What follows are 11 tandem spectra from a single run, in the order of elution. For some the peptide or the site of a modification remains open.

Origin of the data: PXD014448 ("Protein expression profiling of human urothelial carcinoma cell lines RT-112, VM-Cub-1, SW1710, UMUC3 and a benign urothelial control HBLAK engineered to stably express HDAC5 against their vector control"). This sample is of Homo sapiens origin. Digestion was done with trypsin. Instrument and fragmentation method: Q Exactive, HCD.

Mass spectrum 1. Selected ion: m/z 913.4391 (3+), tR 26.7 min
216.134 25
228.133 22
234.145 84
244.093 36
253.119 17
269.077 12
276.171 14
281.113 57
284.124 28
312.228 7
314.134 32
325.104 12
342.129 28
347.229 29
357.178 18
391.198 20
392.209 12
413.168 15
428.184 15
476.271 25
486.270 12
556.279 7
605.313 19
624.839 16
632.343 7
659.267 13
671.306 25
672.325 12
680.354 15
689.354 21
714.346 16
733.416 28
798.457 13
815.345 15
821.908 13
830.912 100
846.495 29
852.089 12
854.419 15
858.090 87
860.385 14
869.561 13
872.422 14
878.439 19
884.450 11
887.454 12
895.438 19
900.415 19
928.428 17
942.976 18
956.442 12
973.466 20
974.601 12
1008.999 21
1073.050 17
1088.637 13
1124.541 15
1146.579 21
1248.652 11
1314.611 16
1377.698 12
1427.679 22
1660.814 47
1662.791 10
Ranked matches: not identified

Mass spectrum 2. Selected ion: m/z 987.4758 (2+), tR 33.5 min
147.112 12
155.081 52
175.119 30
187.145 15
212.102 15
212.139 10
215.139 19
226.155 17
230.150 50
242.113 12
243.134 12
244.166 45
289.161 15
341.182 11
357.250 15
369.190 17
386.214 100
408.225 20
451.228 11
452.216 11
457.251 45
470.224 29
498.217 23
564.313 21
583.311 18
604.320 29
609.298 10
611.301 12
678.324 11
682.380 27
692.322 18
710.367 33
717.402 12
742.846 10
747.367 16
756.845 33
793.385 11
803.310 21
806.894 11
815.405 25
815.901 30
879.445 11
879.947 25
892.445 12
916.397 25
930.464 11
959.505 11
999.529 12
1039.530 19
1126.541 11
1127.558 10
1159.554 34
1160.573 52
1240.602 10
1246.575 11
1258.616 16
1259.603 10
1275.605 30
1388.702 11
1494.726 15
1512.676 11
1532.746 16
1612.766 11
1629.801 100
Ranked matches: unknown

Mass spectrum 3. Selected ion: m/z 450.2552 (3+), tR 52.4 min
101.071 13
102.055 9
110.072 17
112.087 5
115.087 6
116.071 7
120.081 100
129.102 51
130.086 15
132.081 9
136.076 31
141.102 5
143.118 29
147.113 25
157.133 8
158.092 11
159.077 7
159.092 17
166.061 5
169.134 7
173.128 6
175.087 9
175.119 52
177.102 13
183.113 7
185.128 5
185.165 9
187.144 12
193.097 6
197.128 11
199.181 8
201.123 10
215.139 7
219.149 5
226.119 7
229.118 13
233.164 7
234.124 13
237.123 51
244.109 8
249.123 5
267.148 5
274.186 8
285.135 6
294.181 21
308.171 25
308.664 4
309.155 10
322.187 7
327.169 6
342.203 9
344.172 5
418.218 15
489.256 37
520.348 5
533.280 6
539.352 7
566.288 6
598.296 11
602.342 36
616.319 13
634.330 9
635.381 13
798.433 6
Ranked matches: {"[Carbamidomethyl]-IHPQTIIAGWR": "possible", "IH[Carbamidomethyl]PQTIIAGWR": "unlikely"}
The doubt is over which residue is modified.
Assigned peaks, assuming the first: immonium Q at 101.071; immonium H at 110.072; immonium R-17 at 112.087; a1 at 143.118; y1-17 at 158.092; immonium W at 159.092; y1 at 175.119; b4^2 at 267.148; b2 at 308.171; b5-18^2 at 308.664; b5-17^2 at 309.155; y2-17 at 344.172; y3 at 418.218; y4 at 489.256; b4 at 533.280; y5 at 602.342; b5-18 at 616.319; b5 at 634.330

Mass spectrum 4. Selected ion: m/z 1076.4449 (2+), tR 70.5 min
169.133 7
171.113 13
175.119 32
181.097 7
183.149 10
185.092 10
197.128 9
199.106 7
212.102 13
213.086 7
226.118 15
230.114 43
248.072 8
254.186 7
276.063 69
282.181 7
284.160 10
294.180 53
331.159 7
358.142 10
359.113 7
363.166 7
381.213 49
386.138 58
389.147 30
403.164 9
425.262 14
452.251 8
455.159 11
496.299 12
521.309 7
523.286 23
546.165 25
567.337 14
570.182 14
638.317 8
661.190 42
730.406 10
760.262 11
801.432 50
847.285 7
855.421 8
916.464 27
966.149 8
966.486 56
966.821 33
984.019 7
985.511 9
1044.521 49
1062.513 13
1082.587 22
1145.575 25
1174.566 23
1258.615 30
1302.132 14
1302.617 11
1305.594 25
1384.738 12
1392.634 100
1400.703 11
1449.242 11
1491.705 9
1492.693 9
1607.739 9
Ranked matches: {"C[Pyro-carbamidomethyl]ELC[Carbamidomethyl]DVSC[Carbamidomethyl]TGADAYAAHIR": "likely"}
Assigned peaks: y1 at 175.119; int(TGA-18) at 212.102; int(TGA) at 230.114; int(SC[Carbamidomethyl]) at 248.072; int(C[Carbamidomethyl]D) at 276.063; a3 at 358.142; b3 at 386.138; int(LC[Carbamidomethyl]D) at 389.147; int(ELC[Carbamidomethyl]) at 403.164; y3 at 425.262; y4 at 496.299; b4 at 546.165; y5 at 567.337; b5 at 661.190; y6 at 730.406; b6 at 760.262; y7 at 801.432; b7 at 847.285; y8 at 916.464; y10 at 1044.521; y11 at 1145.575; y12 at 1305.594; y13 at 1392.634; y14 at 1491.705

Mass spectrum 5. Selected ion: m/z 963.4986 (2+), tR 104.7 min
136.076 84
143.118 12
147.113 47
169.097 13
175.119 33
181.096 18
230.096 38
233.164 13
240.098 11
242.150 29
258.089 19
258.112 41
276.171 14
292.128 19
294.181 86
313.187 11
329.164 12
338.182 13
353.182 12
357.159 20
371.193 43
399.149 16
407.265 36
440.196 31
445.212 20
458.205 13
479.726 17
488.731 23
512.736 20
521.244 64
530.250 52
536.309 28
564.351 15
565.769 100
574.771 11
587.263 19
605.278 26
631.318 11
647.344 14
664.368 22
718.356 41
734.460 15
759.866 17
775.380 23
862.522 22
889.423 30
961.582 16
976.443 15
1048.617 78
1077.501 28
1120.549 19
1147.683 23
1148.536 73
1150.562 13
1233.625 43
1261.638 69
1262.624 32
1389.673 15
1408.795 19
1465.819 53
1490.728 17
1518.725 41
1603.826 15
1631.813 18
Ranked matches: {"QELDDILKFGTEELFK at M+1": "likely"}
Assigned peaks: y1 at 147.113; b2-18 at 240.098; b2 at 258.112; y2-18 at 276.171; y2 at 294.181; b3-18 at 353.182; b3 at 371.193; y3 at 407.265; y4 at 536.309; y5-18 at 647.344; b13^2 at 759.866; b12 at 1389.673; a13 at 1490.728; b13 at 1518.725; a14 at 1603.826; b14 at 1631.813

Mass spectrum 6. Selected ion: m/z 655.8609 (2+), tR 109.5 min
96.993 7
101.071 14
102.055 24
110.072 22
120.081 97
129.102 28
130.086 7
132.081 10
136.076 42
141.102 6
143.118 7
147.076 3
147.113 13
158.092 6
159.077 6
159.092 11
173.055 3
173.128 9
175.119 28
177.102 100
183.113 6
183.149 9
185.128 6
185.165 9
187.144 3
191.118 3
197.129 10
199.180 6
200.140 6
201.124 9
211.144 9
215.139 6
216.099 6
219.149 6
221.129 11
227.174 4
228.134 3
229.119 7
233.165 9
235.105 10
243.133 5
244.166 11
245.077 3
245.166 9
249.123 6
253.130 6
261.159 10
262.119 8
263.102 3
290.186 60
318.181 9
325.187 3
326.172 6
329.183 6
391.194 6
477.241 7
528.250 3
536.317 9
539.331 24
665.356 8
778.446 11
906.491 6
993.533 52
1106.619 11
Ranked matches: {"[Carbamidomethyl]-FLSQLEITFR": "probable"}
Assigned peaks: immonium Q at 101.071; immonium E at 102.055; immonium F at 120.081; y1-17 at 158.092; int(LS-28) at 173.128; y1 at 175.119; a1 at 177.102; int(LS-18) at 183.113; int(IT-28) at 187.144; int(IT-18) at 197.129; int(LS) at 201.124; int(IT) at 215.139; int(SQ) at 216.099; int(TF-28) at 221.129; int(LE) at 243.133; int(TF) at 249.123; a2 at 290.186; b2 at 318.181; int(LSQ) at 329.183; y4 at 536.317; y5 at 665.356; y6 at 778.446; y7 at 906.491; y8 at 993.533; y9 at 1106.619

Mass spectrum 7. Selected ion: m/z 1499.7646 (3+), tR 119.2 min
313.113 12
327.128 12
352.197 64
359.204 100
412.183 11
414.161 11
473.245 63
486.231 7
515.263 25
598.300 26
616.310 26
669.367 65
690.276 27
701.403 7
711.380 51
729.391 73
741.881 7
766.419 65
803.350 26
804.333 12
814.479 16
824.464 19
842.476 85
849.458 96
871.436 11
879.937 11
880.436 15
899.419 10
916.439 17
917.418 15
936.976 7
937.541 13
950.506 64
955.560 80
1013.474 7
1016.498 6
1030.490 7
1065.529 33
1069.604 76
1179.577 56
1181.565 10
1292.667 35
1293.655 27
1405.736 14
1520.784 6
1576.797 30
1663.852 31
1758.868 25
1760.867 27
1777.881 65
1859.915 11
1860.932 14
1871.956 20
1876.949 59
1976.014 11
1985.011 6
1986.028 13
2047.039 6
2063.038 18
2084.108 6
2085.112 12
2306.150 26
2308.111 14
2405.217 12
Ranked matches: {"QVPFHLHINLELLEC[Carbamidomethyl]VYLVSAM[Oxidation]LLEIPYMAAHESDARR at M+3": "possible", "QVPFHLHIN[Deamidated]LELLEC[Carbamidomethyl]VYLVSAM[Oxidation]LLEIPYMAAHESDARR at M+2": "unlikely"}
The extra dalton could be deamidation or an isotope peak.
Assigned peaks, assuming the first: b14^2 at 842.476; y15-17^2 at 871.436; y15^2 at 879.937; y15^2 isotope at 880.436; y15 at 1758.868; y16 at 1871.956; b35^2 at 2047.039

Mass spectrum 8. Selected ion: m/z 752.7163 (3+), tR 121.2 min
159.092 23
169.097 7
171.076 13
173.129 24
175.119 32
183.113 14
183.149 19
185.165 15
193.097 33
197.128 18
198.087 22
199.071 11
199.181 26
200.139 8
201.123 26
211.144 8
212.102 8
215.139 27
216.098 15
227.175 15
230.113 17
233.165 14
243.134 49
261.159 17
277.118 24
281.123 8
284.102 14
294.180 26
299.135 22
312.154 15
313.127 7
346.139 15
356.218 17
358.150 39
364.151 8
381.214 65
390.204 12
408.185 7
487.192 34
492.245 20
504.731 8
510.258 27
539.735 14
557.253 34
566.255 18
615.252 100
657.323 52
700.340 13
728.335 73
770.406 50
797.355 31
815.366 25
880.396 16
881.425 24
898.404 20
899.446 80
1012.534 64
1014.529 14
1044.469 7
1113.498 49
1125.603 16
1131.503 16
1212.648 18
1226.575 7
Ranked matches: {"[Carbamidomethyl]-YHEQLSTQSLIELFESFK": "possible", "YH[Carbamidomethyl]EQLSTQSLIELFESFK": "unlikely"}
The doubt is over which residue is modified.
Assigned peaks, assuming the first: int(LS-28) at 173.129; int(LS-18) at 183.113; a1 at 193.097; int(QS-18) at 198.087; int(LI-28) at 199.181; int(LS) at 201.123; int(TQ-18) at 212.102; int(IE-28) at 215.139; int(QS) at 216.098; int(LI) at 227.175; int(TQ) at 230.113; int(LF-28) at 233.165; int(IE) at 243.134; int(LF) at 261.159; int(FE) at 277.118; y2 at 294.180; int(FES-18) at 346.139; int(LIE) at 356.218; b2 at 358.150; int(FES) at 364.151; y3 at 381.214; int(ELF) at 390.204; b6^2 at 408.185; b3 at 487.192; y4-18 at 492.245; y4 at 510.258; b9-18^2 at 557.253; b9^2 at 566.255; b4 at 615.252; y5 at 657.323; a5 at 700.340; b5 at 728.335; y6 at 770.406; b6-18 at 797.355; b6 at 815.366; b7-18 at 898.404; y7 at 899.446; y8 at 1012.534; b8 at 1044.469; b9-18 at 1113.498; b9 at 1131.503; y10 at 1212.648; b10-18 at 1226.575

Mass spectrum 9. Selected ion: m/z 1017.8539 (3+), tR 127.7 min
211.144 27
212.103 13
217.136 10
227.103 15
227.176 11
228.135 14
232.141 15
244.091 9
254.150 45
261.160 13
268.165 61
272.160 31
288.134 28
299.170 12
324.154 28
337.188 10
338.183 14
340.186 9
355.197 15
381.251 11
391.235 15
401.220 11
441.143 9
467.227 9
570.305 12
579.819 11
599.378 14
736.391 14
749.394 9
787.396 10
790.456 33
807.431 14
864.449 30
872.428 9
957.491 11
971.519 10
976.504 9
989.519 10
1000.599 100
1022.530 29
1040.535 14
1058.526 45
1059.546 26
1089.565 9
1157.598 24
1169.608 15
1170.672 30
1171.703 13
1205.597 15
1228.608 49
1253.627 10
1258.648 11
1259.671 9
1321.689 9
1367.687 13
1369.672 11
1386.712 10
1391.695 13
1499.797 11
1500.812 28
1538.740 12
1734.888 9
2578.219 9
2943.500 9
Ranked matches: {"FPTNVDLAISVAYC[Carbamidomethyl]LQTVTEDNPELLK at M+1": "probable"}
Assigned peaks: a2 at 217.136; y10-18^2 at 570.305; y5 at 599.378; b7 at 787.396; y8 at 957.491; b9 at 971.519; y18^2 at 1040.535; y9 at 1058.526; b11 at 1157.598; y11 at 1258.648; y12-17 at 1369.672; y12 at 1386.712; b13 at 1391.695; y13 at 1499.797; y13 isotope at 1500.812

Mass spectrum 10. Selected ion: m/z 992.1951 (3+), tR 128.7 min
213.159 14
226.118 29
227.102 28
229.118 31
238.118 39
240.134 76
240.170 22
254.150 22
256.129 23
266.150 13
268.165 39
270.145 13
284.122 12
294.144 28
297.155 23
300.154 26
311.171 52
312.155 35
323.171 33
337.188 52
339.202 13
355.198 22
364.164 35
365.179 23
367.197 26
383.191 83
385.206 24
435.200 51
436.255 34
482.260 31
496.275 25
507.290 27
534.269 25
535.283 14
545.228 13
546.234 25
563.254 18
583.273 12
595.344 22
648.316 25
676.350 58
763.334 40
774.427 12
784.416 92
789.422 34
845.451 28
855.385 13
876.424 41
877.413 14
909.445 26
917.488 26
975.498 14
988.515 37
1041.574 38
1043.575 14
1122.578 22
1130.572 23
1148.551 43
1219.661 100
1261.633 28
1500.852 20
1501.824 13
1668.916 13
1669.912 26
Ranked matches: {"EVAVTLIYQLAEGPEVIC[Carbamidomethyl]AQILQGC[Carbamidomethyl]AK at M+1": "probable"}
Assigned peaks: b2 at 229.118; int(EGP) at 284.122; b3 at 300.154; int(GPEV) at 383.191; y4 at 435.200; b5-18 at 482.260; y5-17 at 546.234; y5 at 563.254; b6-18 at 595.344; y6 at 676.350; y7 at 789.422; y8 at 917.488; y9 at 988.515; y10 at 1148.551; y11 at 1261.633

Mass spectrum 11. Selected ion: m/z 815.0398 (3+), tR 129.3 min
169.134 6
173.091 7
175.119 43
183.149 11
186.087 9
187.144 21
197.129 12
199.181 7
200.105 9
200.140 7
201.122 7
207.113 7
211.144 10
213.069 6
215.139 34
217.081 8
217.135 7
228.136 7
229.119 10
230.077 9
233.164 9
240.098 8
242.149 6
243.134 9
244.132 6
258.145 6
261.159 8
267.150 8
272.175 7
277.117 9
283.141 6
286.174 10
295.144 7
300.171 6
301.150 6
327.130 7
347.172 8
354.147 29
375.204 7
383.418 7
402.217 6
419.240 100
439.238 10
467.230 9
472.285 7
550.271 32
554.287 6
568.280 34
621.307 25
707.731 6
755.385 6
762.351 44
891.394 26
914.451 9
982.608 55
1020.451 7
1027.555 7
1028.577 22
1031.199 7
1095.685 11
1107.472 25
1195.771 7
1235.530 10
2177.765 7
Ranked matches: {"C[Carbamidomethyl]PLLTAQFFEQSEEGGNDPFR at M+1": "probable"}
Assigned peaks: y1 at 175.119; int(TAQ-18) at 283.141; int(LTA) at 286.174; int(TAQ) at 301.150; int(NDP) at 327.130; int(AQF) at 347.172; y3-17 at 402.217; y3 at 419.240; y7 at 762.351; y8 at 891.394; b8-17 at 914.451; y10 at 1107.472; y11 at 1235.530